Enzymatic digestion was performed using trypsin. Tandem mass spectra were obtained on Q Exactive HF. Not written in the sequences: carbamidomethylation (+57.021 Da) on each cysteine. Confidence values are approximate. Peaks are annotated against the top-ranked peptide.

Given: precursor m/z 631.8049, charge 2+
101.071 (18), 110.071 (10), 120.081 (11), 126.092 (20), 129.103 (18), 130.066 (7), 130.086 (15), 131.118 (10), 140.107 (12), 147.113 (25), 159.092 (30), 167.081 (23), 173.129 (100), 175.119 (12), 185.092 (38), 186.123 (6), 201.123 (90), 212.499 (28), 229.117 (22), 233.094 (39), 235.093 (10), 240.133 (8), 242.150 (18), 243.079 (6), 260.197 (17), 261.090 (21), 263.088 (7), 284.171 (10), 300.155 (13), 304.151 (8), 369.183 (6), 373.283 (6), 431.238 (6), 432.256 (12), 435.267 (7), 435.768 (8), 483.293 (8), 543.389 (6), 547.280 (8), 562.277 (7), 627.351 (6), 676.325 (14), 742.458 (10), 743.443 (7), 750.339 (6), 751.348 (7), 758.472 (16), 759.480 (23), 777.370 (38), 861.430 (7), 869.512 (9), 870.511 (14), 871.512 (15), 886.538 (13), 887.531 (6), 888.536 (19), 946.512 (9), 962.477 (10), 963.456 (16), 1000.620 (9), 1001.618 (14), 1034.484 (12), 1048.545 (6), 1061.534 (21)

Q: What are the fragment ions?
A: 201.123 a2; 777.370 y6; 159.092 imm(W); 229.117 b2; 126.092 imm(K(ac)-NH3); 963.456 y7; 676.325 y5; 300.155 b3; 175.119 y1; 1034.484 y8; 432.256 y3; 547.280 y4

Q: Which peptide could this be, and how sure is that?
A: DIAWTEDSK(ac)R
Match confidence: confident